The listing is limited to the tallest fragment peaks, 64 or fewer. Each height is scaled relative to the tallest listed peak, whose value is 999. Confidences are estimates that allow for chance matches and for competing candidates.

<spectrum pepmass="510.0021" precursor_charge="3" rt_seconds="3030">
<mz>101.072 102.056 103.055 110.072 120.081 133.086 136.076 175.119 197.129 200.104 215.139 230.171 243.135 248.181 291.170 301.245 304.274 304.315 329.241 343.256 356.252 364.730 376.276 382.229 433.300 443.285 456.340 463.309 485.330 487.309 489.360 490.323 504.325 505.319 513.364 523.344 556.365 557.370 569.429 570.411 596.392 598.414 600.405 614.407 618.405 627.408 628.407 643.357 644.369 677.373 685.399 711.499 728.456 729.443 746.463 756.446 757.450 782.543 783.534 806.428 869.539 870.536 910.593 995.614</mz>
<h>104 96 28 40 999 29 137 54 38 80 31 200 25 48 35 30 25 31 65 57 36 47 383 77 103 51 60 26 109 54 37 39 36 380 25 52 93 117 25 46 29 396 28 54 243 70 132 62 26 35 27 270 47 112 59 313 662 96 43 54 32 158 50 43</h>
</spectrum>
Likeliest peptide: [+229.1629]-VVGLLAQLEK[+229.1629], very strong
Modifications: a TMT 6/10/11-plex tag on the N-terminus and a TMT 6/10/11-plex tag on K10; Theoretical neutral mass: 1526.9802 Da; Precursor mass error: +2.8 ppm; Bond coverage: 8 of 9; From protein: Cytosolic carboxypeptidase 1 (Agtpbp1, A6KAI4); Taxon: Rattus norvegicus; Observed mass: 1526.984 Da; Residues the ladder does not order: V2-G3
Labelled peaks: {"y1": 376.276, "y2": 505.319, "y3": 618.405, "y4": 746.463, "b1": 329.241, "b3": 485.330, "b4": 598.414, "b5": 711.499, "b6": 782.543, "b7": 910.593, "y2-H2O": 487.309, "y4-H2O": 728.456, "y4-NH3": 729.443, "y4-H2O²⁺": 364.730, "a1": 301.245, "p-NH3³⁺": 504.325, "immonium Q": 101.072, "immonium E": 102.056, "tag ion": 230.171}

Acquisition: The sample originates from Rattus norvegicus. Adenohypophysis lysed in 8 M urea, reduced, alkylated, trypsin digested, TMT labelled, high-pH reverse-phase fractionated, IMAC phosphopeptide enrichment; EASY-nLC 1200 nanoLC coupled to Q Exactive HF-X, DDA, MaxQuant. Sample details: material: adenohypophysis; multiplexed conditions: negative control and GnRH (gonadorelin) treated. Peptides were produced with trypsin as the protease. Fragmentation used: HCD.